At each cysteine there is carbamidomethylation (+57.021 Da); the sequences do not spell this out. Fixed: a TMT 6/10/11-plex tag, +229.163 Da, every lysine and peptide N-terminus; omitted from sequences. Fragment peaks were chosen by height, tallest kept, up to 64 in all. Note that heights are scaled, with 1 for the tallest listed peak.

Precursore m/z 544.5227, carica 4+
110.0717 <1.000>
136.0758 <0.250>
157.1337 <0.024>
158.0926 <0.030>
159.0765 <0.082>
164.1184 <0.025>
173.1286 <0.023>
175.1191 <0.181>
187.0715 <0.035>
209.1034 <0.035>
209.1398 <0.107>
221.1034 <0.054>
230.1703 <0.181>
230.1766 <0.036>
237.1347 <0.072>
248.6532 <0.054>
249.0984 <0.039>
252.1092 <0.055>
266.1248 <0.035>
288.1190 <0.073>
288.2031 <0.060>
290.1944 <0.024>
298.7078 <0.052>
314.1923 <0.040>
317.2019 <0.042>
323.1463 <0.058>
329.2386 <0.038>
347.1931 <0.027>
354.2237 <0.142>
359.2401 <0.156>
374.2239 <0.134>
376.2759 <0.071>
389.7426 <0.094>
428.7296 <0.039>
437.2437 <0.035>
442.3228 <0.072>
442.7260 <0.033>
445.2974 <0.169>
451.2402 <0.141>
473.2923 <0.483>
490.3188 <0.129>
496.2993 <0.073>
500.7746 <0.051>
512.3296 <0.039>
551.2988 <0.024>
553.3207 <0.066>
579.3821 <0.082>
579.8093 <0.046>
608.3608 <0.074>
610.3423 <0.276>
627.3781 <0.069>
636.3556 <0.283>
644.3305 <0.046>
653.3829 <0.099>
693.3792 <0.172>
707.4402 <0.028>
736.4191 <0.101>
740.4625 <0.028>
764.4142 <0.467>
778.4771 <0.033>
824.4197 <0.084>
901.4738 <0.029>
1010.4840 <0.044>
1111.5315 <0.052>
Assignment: SGVYQHVTGEM[Oxidation]MGGHAIR
Conf.: possible
Next best: SGVYQHVTGEMM[Oxidation]GGHAIR - possible
Same sequence; the site is what is uncertain.
Precursor neutral mass: 2174.062 Da
Identified fragments, taking the likeliest candidate:
immonium H	110.0717
immonium Y	136.0758
y1-NH3	158.0926
int TG	159.0765
y1	175.1191
int GE	187.0715
int HA	209.1034
int HV-CO	209.1398
whole tag	230.1703
int HV	237.1347
y4++	248.6532
int GGH	252.1092
int QH	266.1248
int TGE	288.1190
y2	288.2031
b1	317.2019
int GGHA	323.1463
y3	359.2401
b2	374.2239
b6-NH3++	442.7260
a3	445.2974
b6++	451.2402
b3	473.2923
y4	496.2993
b7++	500.7746
b8++	551.2988
y5	553.3207
b9++	579.8093
a4	608.3608
y6	610.3423
b4	636.3556
b10++	644.3305
a5	736.4191
b5	764.4142
y8-CH4SO	824.4197
b6	901.4738
y10-CH4SO	1010.4840
y11-CH4SO	1111.5315

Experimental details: Derived from Homo sapiens. Enzyme: trypsin. Mass spectrometer Q Exactive HF, fragmentation HCD.